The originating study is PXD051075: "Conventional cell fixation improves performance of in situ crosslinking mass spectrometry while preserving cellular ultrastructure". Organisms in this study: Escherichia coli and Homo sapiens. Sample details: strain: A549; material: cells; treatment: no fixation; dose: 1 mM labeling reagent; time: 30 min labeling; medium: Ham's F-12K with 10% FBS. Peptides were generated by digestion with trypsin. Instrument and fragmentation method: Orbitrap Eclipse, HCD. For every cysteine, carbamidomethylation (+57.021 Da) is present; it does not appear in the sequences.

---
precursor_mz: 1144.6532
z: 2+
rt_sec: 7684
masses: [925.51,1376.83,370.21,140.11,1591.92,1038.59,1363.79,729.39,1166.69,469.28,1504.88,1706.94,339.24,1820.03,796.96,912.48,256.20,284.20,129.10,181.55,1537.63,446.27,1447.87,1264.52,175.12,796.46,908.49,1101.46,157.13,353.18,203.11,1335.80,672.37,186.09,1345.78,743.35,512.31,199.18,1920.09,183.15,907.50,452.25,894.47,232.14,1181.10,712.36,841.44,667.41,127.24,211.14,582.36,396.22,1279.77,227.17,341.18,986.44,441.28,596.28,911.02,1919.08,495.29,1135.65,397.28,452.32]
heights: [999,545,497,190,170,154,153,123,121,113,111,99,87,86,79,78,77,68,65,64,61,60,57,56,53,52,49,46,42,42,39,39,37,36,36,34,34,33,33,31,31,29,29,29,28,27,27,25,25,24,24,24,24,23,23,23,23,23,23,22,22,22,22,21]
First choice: GQK[Propionyl]VLDSGAPIKIPVGPETLGR (high, 90%)
Elemental formula: C102H174N28O31
Calculated mass: 2287.2900 Da
Share of listed intensity explained: 84%
Bonds covered: 17 of 21
From protein: ATP synthase F(1) complex subunit beta, mitochondrial (ATP5F1B, P06576)
Location: 122-143
Protein's organism: Homo sapiens
Residues whose order the peaks leave open: G1-Q2, P14-V15, P17-E18, T19-L20
Assignments: 175.12 is y1+, 183.15 is int(PI-CO), 186.09 is b2+, 211.14 is int(PI), 232.14 is y2+, 256.20 is int(K[Propionyl]V-CO), 284.20 is int(K[Propionyl]V), 339.24 is int(PIK), 353.18 is b3-NH3+, 370.21 is b3+, 397.28 is int(K[Propionyl]VL), 441.28 is a4+, 446.27 is y4+, 452.25 is b4-NH3+, 452.32 is int(PIKI), 469.28 is b4+, 512.31 is int(K[Propionyl]VLD), 582.36 is b5+, 672.37 is y6+, 712.36 is y7-NH3+, 729.39 is y7+, 796.46 is y16++, 796.96 is y16++ isotope, 841.44 is b8+, 894.47 is b9-H2O+, 907.50 is y9-H2O+, 908.49 is y9-NH3+, 912.48 is b9+, 925.51 is y9+, 1038.59 is y10+, 1135.65 is p-H2O++, 1166.69 is y11+, 1279.77 is y12+, 1335.80 is a13+, 1345.78 is b13-H2O+, 1363.79 is b13+, 1376.83 is y13+, 1447.87 is y14+, 1504.88 is y15+, 1591.92 is y16+, 1706.94 is y17+, 1820.03 is y18+, 1919.08 is y19+, 1920.09 is y19+ isotope